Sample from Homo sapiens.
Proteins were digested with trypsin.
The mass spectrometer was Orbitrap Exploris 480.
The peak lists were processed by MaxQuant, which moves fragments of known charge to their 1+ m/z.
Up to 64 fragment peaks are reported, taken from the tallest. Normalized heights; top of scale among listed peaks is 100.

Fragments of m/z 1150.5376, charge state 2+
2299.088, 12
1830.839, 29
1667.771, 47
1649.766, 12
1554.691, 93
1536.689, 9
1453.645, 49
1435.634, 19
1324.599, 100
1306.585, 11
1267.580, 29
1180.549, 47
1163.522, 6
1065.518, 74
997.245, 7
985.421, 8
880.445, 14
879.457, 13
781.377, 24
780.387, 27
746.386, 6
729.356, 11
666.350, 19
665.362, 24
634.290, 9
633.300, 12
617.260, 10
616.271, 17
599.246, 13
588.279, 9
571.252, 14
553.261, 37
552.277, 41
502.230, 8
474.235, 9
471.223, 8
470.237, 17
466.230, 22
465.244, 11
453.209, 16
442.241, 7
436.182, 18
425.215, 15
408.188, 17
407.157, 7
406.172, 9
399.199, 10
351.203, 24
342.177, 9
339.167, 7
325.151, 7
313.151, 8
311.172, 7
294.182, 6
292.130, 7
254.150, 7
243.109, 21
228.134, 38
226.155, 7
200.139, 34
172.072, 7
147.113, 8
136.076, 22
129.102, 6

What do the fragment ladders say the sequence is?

Converting the precursor at m/z 1150.5376 (2+) to neutral mass gives 2299.061 Da.

Take water plus a proton (19.018) as the start and read the y series from the C-terminus:
y1 147.113: +128.095 = K
y2 294.182: +147.069 = F
y3 351.203: +57.021 = G
y4 465.244: +114.041 = N
y5 552.277: +87.033 = S
y6 665.362: +113.085 = L/I
y7 780.387: +115.025 = D
y8 879.457: +99.070 = V
y? 1065.518: +186.061 = perhaps W, or A + D, or E + G (order unknown)
y? 1180.549: +115.031 = possibly D
y? 1267.580: +87.031 = S
y? 1324.599: +57.019 = G
y? 1453.645: +129.046 = E
y? 1554.691: +101.046 = T
y? 1667.771: +113.080 = L/I
y? 1830.839: +163.068 = Y
Interval from the last y ion to the full peptide (MH+): 469.23 = a gap, not read here

The b ions, taken from the N-terminus, build up from a proton (1.007):
b2 228.134: +227.127 = perhaps A + R, or L/I + N, or Q + V (order unknown)
b3 342.177: +114.043 = N
b4 399.199: +57.022 = G
b5 470.237: +71.038 = A
b6 633.300: +163.063 = Y
b7 746.386: +113.086 = L/I

Together the steps give <227.127>NGAYLTEGS<115.031><186.061>VDLSNGFK, with each open stretch written as its mass. L = Leu or Ile.

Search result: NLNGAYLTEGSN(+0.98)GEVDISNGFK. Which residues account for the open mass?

227.127: NL, 227.127 by calculation
115.031: N(+0.98), 115.027 by calculation
186.061: GE, 186.064 by calculation
The peptide's calculated mass is 2299.060 Da.

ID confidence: secure, 98%
Fragment matches:
ion	m/z
y1-H2O	129.10
immonium Y	136.08
y1	147.11
NG internal	172.07
a2	200.14
b2	228.13
NGA internal	243.11
GAY internal	292.13
y2	294.18
b3-NH3	325.15
b3	342.18
y3	351.20
b4	399.20
NGAY internal	406.17
a5	442.24
b5-NH3	453.21
y4	465.24
b5	470.24
y5	552.28
b6-NH3	616.27
b6	633.30
y12²⁺	634.29
y6	665.36
b7-NH3	729.36
b7	746.39
y7	780.39
y8	879.46
y10	1065.52
y11-NH3	1163.52
y11	1180.55
y12	1267.58
y13-H2O	1306.59
y13	1324.60
y14-H2O	1435.63
y14	1453.65
y15-H2O	1536.69
y15	1554.69
y16-H2O	1649.77
y16	1667.77
y17	1830.84